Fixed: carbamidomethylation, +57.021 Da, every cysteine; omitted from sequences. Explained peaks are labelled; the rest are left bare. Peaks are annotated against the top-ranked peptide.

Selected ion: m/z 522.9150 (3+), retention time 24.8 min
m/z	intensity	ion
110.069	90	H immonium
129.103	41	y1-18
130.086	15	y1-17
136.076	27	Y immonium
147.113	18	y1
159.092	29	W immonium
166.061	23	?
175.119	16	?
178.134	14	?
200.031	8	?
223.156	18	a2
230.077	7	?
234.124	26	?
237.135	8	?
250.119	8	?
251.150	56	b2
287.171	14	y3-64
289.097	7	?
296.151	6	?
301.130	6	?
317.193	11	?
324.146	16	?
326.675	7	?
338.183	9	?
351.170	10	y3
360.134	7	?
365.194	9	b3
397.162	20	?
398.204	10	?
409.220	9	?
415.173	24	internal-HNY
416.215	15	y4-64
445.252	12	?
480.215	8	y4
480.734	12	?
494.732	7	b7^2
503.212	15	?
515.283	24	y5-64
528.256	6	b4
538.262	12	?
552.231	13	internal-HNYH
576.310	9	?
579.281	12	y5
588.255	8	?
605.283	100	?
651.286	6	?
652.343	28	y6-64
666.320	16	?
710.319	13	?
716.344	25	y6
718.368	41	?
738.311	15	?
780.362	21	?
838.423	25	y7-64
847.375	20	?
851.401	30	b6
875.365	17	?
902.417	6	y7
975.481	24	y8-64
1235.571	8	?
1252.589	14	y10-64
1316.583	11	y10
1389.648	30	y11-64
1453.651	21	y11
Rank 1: LHNYHWHVEGM[Oxidation]K
Probability correct: 99%
PTMs: oxidation on M11; Error: +2.2 ppm; Cleavages seen: 10 of 11; Protein match: Antigen TyF1 (FUT82_14230, A0A0B7GSH7); Protein positions: 22-33; Neutral mass: 1565.723 Da; Residues the ladder does not order: G10-M11
Probably co-isolated: TVHAEQNAICQAAR/3 at m/z 523.59, with 175.119 = y1, 317.193 = y3, 338.183 = b3, 409.220 = b4, 445.252 = y4, 538.262 = b5, 605.283 = y5, 666.320 = b6, 718.368 = y6, 780.362 = b7

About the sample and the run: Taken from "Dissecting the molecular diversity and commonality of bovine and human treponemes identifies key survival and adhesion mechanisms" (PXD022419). Sample details: organism: Treponema phagedenis; material: cell pellet. enzyme=trypsin. Instrument: Q Exactive.